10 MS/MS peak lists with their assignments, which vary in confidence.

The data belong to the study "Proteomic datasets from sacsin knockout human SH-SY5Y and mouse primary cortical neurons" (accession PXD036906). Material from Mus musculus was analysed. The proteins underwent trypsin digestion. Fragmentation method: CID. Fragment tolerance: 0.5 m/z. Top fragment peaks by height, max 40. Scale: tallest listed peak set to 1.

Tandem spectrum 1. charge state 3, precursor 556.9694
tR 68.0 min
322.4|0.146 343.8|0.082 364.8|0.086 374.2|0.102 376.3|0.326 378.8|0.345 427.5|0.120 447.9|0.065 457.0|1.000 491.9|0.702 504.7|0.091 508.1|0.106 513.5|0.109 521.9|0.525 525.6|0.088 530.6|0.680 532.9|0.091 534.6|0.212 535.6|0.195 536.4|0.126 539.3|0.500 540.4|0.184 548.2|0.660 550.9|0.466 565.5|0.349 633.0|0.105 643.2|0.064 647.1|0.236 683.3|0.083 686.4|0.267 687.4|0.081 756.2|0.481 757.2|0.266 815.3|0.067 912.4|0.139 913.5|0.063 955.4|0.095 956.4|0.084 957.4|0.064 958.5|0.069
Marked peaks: 376.3 = y1, 539.3 = y2, 686.4 = y3, 343.8 = y3^2, 815.3 = y4, 912.4 = y5, 457.0 = y5^2, 513.5 = y6^2, 643.2 = b3, 378.8 = b4^2, 427.5 = b5^2, 491.9 = b6^2, 565.5 = b7^2, 647.1 = b8^2, 447.9 = y5-18^2, 550.9 = precursor-18^3, 540.4 = y2 13C, 687.4 = y3 13C, 913.5 = y5 13C
Call: [TMT6plex]-HEM[Oxidation]LPEFYK[TMT6plex] via the M+1 peak (confidence 80%)

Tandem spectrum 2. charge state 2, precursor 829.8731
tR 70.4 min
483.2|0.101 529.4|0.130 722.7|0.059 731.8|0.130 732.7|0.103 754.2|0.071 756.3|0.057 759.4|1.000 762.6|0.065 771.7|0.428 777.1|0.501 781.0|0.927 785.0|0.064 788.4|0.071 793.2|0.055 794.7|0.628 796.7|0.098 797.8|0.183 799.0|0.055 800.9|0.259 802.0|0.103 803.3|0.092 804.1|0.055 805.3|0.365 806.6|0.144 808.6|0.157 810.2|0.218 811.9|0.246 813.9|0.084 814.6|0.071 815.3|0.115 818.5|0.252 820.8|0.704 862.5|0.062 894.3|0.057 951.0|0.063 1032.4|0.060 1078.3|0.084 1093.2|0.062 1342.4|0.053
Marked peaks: 529.4 = y5, 894.3 = y8, 1078.3 = y10, 862.5 = b6, 796.7 = y8-98, 483.2 = b3-98, 1032.4 = b8-98, 781.0 = precursor-98^2, 820.8 = precursor-18^2
Call: [TMT6plex]-SPS[Phospho]PSPTS[Phospho]PGSLR (confidence 25%) or [TMT6plex]-S[Phospho]PSPSPTS[Phospho]PGSLR (confidence 15%) or [TMT6plex]-SPS[Phospho]PS[Phospho]PTSPGSLR (confidence 10%) or [TMT6plex]-S[Phospho]PSPS[Phospho]PTSPGSLR (confidence 5%)

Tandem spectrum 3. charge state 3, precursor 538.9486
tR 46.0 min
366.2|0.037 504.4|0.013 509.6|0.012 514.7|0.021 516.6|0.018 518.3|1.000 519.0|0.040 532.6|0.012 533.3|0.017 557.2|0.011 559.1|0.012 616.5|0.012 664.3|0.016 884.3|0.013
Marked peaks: 366.2 = b4^2, 514.7 = b7-18^2
Call: [TMT6plex]-DRDDEEGAPLLR (confidence 60%)

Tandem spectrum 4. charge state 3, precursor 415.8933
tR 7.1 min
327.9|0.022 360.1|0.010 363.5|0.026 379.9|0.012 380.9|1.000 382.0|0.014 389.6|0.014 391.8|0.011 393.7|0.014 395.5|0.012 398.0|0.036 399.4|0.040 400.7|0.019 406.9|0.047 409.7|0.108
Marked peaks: none made
Call: no reliable match

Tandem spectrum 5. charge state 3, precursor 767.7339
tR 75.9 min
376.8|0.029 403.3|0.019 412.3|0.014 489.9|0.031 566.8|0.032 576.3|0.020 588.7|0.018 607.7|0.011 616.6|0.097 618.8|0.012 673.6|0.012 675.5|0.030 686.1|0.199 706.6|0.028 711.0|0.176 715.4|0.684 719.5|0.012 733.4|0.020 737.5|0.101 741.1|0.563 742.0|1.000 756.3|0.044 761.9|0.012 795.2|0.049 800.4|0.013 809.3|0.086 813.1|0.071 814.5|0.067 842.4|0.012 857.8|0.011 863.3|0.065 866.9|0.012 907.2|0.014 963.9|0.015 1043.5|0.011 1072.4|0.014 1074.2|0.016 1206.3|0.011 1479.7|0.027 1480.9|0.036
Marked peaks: 1043.5 = b8, 1479.7 = b12, 809.3 = b13^2, 814.5 = a5
Call: [TMT6plex]-SFTNYSGGYSADHPVIK[TMT6plex] (confidence 45%)

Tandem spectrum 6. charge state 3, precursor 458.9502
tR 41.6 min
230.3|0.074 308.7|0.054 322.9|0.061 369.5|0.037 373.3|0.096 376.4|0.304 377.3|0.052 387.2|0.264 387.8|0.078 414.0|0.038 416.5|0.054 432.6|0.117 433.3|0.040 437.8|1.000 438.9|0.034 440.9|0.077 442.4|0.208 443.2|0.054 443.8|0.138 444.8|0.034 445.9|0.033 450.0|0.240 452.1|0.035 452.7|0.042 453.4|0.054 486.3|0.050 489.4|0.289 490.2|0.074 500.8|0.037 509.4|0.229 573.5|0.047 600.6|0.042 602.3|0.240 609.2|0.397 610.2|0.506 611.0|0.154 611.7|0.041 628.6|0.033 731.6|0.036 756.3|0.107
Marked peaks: 376.4 = y1, 489.4 = y2, 602.3 = y3, 731.6 = y4, 387.2 = b4^2, 443.8 = b5^2, 377.3 = y1 13C, 490.2 = y2 13C
Call: [TMT6plex]-EREEILK[TMT6plex] (confidence 60%)

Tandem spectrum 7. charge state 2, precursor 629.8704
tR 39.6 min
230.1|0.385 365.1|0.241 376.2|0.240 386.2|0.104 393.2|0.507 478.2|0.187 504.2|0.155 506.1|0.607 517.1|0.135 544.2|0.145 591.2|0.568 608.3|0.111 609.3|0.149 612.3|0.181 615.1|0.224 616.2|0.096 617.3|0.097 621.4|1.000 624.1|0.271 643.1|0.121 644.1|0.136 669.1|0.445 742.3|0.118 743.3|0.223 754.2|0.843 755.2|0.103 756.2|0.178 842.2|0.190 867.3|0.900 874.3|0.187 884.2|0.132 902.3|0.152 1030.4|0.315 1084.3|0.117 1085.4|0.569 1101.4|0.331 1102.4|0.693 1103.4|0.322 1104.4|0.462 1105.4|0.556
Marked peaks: 517.1 = y5, 386.2 = b2, 544.2 = b4, 742.3 = b6
Call: [TMT6plex]-GVSAVVVGADR (confidence 35%)

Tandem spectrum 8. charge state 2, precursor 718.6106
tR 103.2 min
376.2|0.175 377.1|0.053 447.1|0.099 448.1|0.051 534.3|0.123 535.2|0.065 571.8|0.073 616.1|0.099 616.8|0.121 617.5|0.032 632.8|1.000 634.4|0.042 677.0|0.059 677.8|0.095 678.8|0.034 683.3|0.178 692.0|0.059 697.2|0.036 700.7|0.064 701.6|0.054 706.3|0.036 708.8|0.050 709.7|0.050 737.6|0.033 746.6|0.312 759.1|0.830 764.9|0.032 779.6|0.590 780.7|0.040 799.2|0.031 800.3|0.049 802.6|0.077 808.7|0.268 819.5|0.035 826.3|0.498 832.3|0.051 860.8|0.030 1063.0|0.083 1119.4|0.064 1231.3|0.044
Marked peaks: none made
Call: unassigned

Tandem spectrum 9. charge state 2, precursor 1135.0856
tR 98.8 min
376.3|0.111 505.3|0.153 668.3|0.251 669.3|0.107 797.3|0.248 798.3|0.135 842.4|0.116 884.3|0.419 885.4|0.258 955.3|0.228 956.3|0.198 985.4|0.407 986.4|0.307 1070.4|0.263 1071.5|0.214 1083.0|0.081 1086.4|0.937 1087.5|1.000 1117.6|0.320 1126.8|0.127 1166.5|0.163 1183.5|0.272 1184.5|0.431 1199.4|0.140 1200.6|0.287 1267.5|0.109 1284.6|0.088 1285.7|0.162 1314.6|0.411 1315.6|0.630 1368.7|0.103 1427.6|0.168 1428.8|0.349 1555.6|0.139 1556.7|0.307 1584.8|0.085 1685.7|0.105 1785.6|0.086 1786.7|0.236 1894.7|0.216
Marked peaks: none made
Call: none found

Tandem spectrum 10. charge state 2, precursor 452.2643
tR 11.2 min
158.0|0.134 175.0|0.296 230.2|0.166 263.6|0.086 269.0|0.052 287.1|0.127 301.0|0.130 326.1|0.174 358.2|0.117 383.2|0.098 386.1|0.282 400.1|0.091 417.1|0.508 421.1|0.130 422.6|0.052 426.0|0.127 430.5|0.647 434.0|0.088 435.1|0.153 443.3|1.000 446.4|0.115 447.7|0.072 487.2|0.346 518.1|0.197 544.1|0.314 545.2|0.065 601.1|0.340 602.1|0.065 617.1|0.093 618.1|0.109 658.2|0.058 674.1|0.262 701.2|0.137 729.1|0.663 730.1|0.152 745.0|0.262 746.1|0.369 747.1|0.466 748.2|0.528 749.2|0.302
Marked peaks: 175.0 = y1, 417.1 = y4, 518.1 = y5, 617.1 = y6, 287.1 = b1, 386.1 = b2, 487.2 = b3, 544.1 = b4, 601.1 = b5, 158.0 = y1-17, 400.1 = y4-17, 358.2 = a2, 443.3 = precursor-18^2, 545.2 = b4 13C, 602.1 = b5 13C
Call: [TMT6plex]-GVTGGQR (confidence 85%)
Monoisotopic mass: 902.5137 Da
Bonds covered: 6 of 6
Taxon: Mus musculus